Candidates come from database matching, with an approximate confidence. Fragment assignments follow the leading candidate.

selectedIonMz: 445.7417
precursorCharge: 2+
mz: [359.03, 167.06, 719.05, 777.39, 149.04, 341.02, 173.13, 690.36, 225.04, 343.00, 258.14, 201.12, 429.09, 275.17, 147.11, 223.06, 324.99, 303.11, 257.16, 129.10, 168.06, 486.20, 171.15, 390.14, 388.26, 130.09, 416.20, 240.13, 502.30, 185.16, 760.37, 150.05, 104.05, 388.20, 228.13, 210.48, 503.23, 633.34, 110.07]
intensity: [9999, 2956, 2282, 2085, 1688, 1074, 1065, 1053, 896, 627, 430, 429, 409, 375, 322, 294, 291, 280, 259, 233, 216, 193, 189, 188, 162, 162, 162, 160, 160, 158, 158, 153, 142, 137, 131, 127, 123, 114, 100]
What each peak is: y1 (147.11), y2 (275.17), y3 (388.26), y4 (502.30), y5 (633.34), y6 (690.36), y7 (777.39), b2 (201.12), b3 (258.14), b5 (503.23), y1-H2O (129.10), y1-NH3 (130.09), y2-H2O (257.16), y7-NH3 (760.37), b3-H2O (240.13), b5-NH3 (486.20), a2 (173.13), GMN internal (303.11), SGMN internal (390.14), GMNL internal (416.20), immonium M (104.05)
Putative IDs: {"ISGMNLQK": 0.99}
Calculated monoisotopic mass: 889.4691 Da; Order not shown by the fragments: none

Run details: This sample is of Bacillus subtilis subsp. subtilis str. 168 origin. Sample details: strain: 168. Digestion enzyme: trypsin. The experiment used Q Exactive as its mass spectrometer.